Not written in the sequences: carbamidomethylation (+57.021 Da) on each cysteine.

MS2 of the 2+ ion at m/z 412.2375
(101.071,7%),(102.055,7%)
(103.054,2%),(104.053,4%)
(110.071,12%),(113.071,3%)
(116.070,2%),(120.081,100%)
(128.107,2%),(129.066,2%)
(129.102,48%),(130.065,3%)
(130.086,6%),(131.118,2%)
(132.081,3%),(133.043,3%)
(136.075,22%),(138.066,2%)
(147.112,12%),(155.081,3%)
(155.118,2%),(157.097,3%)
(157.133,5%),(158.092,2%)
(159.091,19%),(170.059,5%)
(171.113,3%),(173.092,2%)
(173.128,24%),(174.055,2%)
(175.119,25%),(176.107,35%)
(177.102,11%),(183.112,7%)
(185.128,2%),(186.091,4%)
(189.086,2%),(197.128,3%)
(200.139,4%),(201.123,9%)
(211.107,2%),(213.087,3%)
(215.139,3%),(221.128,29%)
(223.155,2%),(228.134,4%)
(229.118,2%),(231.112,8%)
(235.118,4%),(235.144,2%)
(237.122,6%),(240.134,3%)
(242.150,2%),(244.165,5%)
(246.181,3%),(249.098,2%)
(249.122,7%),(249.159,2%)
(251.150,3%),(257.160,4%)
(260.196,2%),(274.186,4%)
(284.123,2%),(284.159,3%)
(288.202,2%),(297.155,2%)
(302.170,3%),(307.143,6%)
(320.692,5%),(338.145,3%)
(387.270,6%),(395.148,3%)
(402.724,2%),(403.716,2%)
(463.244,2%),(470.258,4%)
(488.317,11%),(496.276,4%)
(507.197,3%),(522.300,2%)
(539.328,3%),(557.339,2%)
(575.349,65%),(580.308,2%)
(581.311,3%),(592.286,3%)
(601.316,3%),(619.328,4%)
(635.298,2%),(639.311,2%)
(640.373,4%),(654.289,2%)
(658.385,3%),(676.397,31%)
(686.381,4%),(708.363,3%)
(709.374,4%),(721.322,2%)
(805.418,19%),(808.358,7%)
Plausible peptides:
1) FTSTLVR [99%]
Matched intensity: 40%
Backbone bonds with an ion: 6 of 6
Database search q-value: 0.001
Neutral mass: 822.460 Da
Annotation: 120.081 = F immonium; 575.349 = y5; 676.397 = y6; 221.128 = a2; 175.119 = y1; 488.317 = y4; 231.112 = b2-18; 249.122 = b2; 387.270 = y3; 257.160 = y2-17; 274.186 = y2; 302.170 = internal STL; 658.385 = y6-18; 284.159 = internal STL-18; 158.092 = y1-17; 557.339 = y5-18

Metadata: The origin of the sample is Actinia fragacea. Conditions of this sample: material: nematocysts; extract: SDT buffer protein extract, trypsin digest. Enzyme used for proteolysis: trypsin. The data come from Q Exactive HF.